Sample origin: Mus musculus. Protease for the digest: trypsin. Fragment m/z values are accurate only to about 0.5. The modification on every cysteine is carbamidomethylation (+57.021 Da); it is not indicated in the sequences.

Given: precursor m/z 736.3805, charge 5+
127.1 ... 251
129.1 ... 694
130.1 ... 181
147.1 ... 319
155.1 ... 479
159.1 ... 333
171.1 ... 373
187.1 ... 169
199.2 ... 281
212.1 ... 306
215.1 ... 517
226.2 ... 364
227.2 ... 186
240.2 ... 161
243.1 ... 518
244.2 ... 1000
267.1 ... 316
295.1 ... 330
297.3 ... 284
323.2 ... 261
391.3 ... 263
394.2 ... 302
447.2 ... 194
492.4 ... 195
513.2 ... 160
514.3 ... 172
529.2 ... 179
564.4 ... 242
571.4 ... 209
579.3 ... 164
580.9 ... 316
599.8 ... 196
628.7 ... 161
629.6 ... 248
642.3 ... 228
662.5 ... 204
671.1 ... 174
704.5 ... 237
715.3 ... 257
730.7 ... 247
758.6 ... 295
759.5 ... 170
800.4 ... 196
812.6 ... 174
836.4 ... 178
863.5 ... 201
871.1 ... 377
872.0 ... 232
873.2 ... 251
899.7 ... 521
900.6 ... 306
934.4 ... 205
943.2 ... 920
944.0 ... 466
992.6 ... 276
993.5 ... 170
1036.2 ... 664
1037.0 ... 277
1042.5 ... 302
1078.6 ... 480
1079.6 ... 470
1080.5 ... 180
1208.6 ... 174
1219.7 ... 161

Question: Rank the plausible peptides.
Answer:
#1 IEGDVKGGQTGLQGPGLSVSGPQGHLESESGKVTFPK: near certain

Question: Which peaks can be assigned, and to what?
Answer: [(244.2, "y2"), (943.2, "y18^2"), (129.1, "y1-H2O"), (1036.2, "y20^2"), (899.7, "y17^2"), (243.1, "b2"), (215.1, "a2"), (871.1, "y16^2"), (226.2, "y2-H2O"), (147.1, "y1"), (1042.5, "b11"), (992.6, "y9 or y19^2"), (391.3, "y3"), (642.3, "b6"), (863.5, "y8"), (492.4, "y4"), (1208.6, "y11"), (671.1, "b14^2"), (514.3, "b5")]

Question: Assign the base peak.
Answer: Ion: y2. m/z: 244.2. Corresponds to the last 2 residues (PK), charge 1+.

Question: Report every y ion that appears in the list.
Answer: y1, y2, y3, y4, y8, y11, y16, y17, y18 and y20.

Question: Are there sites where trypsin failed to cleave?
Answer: The count is 2, after K6 and K32.

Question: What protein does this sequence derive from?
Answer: AHNAK nucleoprotein (Ahnak, E9Q616), residues 5397 to 5433.